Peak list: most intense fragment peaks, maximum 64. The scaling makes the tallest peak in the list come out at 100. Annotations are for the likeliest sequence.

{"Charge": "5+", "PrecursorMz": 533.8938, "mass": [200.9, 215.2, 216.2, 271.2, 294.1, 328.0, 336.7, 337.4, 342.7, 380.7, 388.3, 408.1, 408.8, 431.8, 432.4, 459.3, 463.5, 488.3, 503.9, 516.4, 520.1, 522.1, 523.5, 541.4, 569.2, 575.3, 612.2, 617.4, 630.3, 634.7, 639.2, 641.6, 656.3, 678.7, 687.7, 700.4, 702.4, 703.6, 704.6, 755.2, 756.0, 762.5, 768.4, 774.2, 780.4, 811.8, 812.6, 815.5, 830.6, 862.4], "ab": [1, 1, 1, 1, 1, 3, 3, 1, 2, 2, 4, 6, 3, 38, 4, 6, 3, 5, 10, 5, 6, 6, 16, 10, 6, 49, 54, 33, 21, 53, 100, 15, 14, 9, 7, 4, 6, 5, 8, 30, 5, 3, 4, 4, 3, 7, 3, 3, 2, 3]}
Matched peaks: -
Peptide candidates: no peptide assigned

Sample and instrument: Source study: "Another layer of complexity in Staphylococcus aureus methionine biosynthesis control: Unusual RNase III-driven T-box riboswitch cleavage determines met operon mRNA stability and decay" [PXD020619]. Source organism: Staphylococcus aureus subsp. aureus str. Newman. The enzyme used for digestion was trypsin. The fragment scans are low resolution (about ±0.5 m/z).